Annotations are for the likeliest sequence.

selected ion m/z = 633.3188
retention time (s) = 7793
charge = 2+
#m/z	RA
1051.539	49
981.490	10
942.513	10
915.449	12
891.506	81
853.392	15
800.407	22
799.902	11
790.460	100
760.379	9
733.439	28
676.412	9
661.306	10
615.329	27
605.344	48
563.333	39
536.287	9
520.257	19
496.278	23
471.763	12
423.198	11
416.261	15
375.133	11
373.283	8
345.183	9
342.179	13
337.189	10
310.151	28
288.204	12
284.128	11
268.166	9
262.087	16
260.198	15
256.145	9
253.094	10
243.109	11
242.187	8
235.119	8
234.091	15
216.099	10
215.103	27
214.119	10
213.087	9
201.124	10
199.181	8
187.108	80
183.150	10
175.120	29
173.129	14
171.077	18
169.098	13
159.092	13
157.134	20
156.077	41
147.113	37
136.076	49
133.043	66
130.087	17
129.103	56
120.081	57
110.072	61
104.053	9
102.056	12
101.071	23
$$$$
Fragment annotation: 101.071 [imm. Q]; 120.081 [imm. F]; 133.043 [imm. C(cam)]; 175.120 [y1]; 187.108 [a2]; 215.103 [b2]; 216.099 [internal-TGG]; 288.204 [y2]; 375.133 [b3]; 416.261 [y3]; 563.333 [y4]; 676.412 [y5]; 733.439 [y6]; 790.460 [y7]; 891.506 [y8]; 1051.539 [y9]
Candidate: DVC(cam)TGGIFQLR [99%]
Monoisotopic mass: 1264.6234 Da
Error: -0.3 ppm
Matched intensity: 43%
Bonds covered: 9 of 10
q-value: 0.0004
Source protein: Kinesin family member 13B (KIF13B, A0A8V0YGI0)
Order not fixed by the main ion series: D1-V2

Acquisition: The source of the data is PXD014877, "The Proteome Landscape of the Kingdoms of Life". Experimental condition: organism: Gallus gallus; fraction: high-pH fraction 7. Digestion was done with trypsin. Run on Q Exactive, fragmented with HCD.